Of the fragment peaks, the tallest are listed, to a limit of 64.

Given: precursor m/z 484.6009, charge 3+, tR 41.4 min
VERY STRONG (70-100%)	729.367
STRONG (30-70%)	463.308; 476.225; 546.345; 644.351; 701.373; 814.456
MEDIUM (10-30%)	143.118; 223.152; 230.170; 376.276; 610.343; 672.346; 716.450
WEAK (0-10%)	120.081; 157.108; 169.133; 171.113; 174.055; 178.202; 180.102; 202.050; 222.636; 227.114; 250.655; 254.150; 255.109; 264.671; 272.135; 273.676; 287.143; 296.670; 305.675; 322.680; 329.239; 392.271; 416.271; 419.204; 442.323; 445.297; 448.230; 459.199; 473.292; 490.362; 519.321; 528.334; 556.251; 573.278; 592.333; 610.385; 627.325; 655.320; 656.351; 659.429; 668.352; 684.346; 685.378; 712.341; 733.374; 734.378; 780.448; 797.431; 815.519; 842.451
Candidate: RDFGPVGIM[Oxidation]SK[TMT6plex]
Confidence in the match: very strong
Alternative assignments: none in contention
Modified residues: oxidation on M9 and a TMT 6/10/11-plex tag on K11; Elemental formula: C61[13C]4H107N16[15N]O18S; Mass error: +0.2 ppm; Intensity explained: 87%; Protein: Cytochrome P450 3A11 (Cyp3a11, Q64459); Precursor neutral mass: 1450.781 Da; Order not shown by the fragments: R1-D2
Interpreted peaks: immonium F at 120.081; int GI-28 at 143.118; int GI at 171.113; y2-18(2+) at 223.152; intact tag at 230.170; int GPV at 254.150; b2-17 at 255.109; b2 at 272.135; y3-64(2+) at 273.676; b5(2+) at 287.143; y3-18(2+) at 296.670; y3(2+) at 305.675; y1 at 376.276; b3 at 419.204; y2-18 at 445.297; a4 at 448.230; b4-17 at 459.199; y2 at 463.308; b4 at 476.225; y3-64 at 546.345; b5-17 at 556.251; b5 at 573.278; y3-18 at 592.333; y3 at 610.343; a6 at 644.351; b6-17 at 655.320; y4-64 at 659.429; b6 at 672.346; a7 at 701.373; b7-17 at 712.341; y5-64 at 716.450; b7 at 729.367; y5 at 780.448; a8 at 814.456; y6-64 at 815.519; b8 at 842.451

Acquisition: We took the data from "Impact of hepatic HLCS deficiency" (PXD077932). The biological material was derived from Mus musculus. Sample details: run type: fraction series; material: liver; genotype: Hlcs floxed; time: 24 h fasted; tmt mix: eGFP-injected control and iCre-injected Hlcs liver knockout; fraction: 16. The protease here was trypsin. Spectra were recorded on Orbitrap Fusion Lumos using HCD fragmentation.